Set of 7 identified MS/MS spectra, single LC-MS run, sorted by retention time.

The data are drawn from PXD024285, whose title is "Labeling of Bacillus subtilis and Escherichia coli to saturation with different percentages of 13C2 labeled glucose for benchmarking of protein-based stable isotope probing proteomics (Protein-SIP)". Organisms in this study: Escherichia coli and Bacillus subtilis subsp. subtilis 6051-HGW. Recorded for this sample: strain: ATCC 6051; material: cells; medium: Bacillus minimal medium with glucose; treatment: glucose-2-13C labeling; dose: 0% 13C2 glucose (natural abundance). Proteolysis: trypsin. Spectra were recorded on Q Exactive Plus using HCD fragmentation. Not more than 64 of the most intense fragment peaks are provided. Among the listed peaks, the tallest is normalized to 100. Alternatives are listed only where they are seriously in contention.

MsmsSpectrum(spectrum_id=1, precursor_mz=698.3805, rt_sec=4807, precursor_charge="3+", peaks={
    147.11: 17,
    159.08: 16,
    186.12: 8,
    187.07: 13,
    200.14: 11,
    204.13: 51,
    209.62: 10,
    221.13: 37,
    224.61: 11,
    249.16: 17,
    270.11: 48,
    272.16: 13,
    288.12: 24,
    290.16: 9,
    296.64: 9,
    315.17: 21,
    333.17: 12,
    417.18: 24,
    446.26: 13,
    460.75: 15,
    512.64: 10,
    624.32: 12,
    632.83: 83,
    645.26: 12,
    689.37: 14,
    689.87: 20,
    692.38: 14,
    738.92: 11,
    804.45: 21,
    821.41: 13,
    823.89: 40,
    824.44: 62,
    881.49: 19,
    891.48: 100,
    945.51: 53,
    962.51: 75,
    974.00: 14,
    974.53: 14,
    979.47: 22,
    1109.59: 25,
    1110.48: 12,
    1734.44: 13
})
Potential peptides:
1) RPRPNVAEVMNIVGNIEGK (prob. 90%)
Identified fragments:
y1	147.11
y2	204.13
y3	333.17
y4	446.26
b8++	460.75
b11++	632.83
b12++	689.37
b13++	738.92
b15++	824.44
b17++	945.51
y2-H2O	186.12
y3-H2O	315.17
b11-NH3++	624.32
precursor-H2O+++	692.38
b12++ isotope	689.87
Apparently also in the isolation window: DATFASGTLDLSAK [z=2] - b2 187.07, b3 288.12, y8 804.45, y9 891.48, y10 962.51

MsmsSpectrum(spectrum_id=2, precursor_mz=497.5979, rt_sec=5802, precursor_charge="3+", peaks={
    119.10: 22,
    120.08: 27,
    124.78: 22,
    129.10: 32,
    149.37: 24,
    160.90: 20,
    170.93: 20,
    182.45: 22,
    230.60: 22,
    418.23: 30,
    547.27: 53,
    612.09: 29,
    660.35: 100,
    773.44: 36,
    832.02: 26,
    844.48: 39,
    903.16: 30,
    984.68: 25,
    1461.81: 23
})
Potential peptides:
1) TAEM[+15.9949]VVAIIEEAAK (prob. 90%)
Identified fragments:
y4	418.23
y5	547.27
y6	660.35
y7	773.44
y8	844.48
y1-H2O	129.10

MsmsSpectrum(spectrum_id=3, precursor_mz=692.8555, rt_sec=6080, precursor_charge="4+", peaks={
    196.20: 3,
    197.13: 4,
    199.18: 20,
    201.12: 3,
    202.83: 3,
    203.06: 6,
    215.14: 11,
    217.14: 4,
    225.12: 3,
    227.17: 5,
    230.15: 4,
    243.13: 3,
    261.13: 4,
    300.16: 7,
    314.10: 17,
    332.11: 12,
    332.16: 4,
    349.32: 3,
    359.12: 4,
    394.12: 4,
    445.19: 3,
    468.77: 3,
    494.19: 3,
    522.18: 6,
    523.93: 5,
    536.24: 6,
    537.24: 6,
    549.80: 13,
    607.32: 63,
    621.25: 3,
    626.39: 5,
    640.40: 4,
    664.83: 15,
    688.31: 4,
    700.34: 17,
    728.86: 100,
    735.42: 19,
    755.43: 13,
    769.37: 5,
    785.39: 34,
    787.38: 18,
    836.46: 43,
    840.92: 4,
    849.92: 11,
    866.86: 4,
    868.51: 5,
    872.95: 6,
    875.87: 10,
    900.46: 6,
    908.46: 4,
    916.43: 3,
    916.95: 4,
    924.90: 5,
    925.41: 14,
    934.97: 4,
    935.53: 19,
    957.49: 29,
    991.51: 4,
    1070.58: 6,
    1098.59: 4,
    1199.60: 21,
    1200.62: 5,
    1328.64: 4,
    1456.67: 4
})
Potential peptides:
1) DSEIDKVIGLEIGADDYVTKPFSTR (prob. 99%)
Identified fragments:
y5	607.32
y6	735.42
y7	836.46
y8	935.53
y9	1098.59
y9++	549.80
y11	1328.64
y11++	664.83
y12++	700.34
y13++	728.86
y14++	785.39
y14+++	523.93
y15++	849.92
y17++	934.97
y18++	991.51
b2	203.06
b3	332.11
b4	445.19
b6	688.31
b7	787.38
b8	900.46
b9	957.49
b10	1070.58
b11	1199.60
y15-H2O++	840.92
b3-H2O	314.10
b7-H2O	769.37
int(VT)	201.12
int(EI-CO)	215.14
int(EI-H2O)	225.12
int(TK)	230.15
int(EI)	243.13
int(GLE)	300.16
int(GADD)	359.12
int(DDY)	394.12

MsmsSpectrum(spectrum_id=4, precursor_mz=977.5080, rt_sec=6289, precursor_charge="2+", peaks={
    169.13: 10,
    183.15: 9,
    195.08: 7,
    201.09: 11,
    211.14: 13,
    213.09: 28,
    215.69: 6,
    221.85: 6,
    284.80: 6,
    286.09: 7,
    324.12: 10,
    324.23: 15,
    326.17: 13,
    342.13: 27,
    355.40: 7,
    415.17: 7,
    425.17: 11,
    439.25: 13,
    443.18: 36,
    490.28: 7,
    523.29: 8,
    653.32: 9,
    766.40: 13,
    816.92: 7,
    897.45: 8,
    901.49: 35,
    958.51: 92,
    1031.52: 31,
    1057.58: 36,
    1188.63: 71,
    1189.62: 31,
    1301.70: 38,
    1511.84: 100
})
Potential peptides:
1) DPETPIIMVGPGTGVAPFR (prob. 99%)
Identified fragments:
y4	490.28
y9	901.49
y10	958.51
y11	1057.58
y12	1188.63
y13	1301.70
y15	1511.84
b2	213.09
b3	342.13
b4	443.18
b6	653.32
b7	766.40
b8	897.45
b2-H2O	195.08
b3-H2O	324.12
b4-H2O	425.17
int(PI-CO)	183.15
int(PI)	211.14
int(PII)	324.23

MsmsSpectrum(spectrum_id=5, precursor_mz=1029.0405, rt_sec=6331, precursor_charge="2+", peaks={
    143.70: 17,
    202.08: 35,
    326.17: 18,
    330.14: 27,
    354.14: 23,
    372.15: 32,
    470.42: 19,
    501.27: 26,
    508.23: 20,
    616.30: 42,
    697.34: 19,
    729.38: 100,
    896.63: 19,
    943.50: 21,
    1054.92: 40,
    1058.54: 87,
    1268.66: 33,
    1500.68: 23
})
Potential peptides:
1) SGDKIDITIDPIGTLSNQIG (prob. 90%)
Identified fragments:
b5	501.27
b6	616.30
b7	729.38
b10	1058.54
int(SN)	202.08
int(IDP)	326.17
int(SNQ)	330.14

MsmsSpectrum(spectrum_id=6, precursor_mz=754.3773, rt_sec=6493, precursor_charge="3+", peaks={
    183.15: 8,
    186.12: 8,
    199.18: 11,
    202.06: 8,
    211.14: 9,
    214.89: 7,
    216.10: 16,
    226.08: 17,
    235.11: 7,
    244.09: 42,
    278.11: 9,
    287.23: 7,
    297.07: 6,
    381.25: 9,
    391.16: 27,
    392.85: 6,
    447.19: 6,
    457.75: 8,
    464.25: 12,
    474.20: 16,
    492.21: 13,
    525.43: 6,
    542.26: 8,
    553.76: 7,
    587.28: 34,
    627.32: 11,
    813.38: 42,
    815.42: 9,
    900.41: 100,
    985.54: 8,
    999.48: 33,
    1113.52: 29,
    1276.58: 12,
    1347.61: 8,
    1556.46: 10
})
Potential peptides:
1) NEFTLPLVAYNVSGEYSMVK (prob. 99%)
Identified fragments:
y4	464.25
y5	627.32
y7	813.38
y8	900.41
y9	999.48
y10	1113.52
y11	1276.58
y12	1347.61
b2	244.09
b3	391.16
b4	492.21
b7	815.42
b9	985.54
b2-H2O	226.08
b4-H2O	474.20
b5-H2O	587.28
a2	216.10
int(LP-CO)	183.15
int(LP)	211.14
int(AY)	235.11
int(YN)	278.11
int(PLVA)	381.25

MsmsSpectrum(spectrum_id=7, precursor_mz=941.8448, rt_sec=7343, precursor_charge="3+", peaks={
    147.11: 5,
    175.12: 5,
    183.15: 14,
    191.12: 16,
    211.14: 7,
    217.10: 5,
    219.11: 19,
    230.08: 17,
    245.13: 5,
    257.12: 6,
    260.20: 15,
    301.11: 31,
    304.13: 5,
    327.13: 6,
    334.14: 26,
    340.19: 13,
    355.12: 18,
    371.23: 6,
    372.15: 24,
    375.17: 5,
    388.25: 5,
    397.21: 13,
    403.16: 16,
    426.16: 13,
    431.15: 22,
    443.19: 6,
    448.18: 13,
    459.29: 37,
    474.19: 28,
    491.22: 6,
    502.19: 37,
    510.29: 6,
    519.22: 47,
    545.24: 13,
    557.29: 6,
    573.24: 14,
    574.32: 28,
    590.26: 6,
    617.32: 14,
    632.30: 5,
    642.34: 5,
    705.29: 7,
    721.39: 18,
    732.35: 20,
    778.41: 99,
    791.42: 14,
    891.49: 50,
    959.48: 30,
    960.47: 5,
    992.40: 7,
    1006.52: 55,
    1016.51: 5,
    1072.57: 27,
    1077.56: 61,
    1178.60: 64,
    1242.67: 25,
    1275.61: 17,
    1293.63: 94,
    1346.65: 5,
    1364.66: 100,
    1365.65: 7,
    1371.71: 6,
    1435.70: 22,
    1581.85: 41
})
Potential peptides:
1) AMTAVVSGAEVILPLEGLINIDEEIAR (prob. 90%)
Identified fragments:
y1	175.12
y5	617.32
y6	732.35
y8	959.48
y9	1072.57
y12	1371.71
y14++	791.42
b3	304.13
b4	375.17
b11	1016.51
b13	1242.67
b16	1581.85
b7-H2O	642.34
Apparently also in the isolation window: FADNAADTADIGFDAQLK [z=2] - y1 147.11, b2 219.11, y2 260.20, b3 334.14, y3 388.25, b4 448.18, y4 459.29, b5 519.22, y5 574.32, b6 590.26, b7 705.29, y6 721.39, y7 778.41, y8 891.49, b10 992.40, y9 1006.52, y10 1077.56, y11 1178.60, y12 1293.63, y13 1364.66, y14 1435.70